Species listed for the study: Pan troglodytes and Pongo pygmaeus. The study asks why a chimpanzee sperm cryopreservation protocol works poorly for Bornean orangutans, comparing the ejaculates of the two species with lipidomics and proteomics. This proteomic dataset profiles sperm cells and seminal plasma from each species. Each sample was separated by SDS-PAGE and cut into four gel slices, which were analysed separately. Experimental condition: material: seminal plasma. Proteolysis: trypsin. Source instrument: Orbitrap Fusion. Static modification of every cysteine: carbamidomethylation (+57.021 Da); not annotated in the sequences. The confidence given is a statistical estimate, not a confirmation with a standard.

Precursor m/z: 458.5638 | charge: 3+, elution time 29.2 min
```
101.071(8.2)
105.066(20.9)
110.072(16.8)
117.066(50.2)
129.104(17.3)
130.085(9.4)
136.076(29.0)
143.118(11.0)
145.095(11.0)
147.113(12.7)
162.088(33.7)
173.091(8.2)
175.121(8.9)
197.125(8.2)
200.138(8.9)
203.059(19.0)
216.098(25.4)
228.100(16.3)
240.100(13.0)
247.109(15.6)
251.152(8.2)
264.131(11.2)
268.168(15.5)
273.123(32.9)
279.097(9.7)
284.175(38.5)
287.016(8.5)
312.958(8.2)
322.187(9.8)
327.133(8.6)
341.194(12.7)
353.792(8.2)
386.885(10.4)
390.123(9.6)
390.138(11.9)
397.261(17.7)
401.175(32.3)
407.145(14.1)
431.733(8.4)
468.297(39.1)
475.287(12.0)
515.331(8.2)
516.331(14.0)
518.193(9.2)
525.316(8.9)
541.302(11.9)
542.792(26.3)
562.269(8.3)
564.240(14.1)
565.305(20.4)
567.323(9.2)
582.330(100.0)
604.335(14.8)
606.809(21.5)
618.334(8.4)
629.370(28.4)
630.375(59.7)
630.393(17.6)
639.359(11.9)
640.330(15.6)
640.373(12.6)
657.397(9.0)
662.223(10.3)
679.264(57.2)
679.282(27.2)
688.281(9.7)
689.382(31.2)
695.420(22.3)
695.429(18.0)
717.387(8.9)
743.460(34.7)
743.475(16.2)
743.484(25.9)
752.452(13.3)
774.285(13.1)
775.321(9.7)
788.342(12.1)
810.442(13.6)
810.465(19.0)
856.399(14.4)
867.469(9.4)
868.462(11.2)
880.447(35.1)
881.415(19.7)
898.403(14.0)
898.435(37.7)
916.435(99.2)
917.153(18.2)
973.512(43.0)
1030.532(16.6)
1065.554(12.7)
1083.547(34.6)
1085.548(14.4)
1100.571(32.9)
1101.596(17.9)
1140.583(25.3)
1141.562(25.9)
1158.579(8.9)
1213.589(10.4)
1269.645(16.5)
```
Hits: none found
Observed mass: 1372.670 Da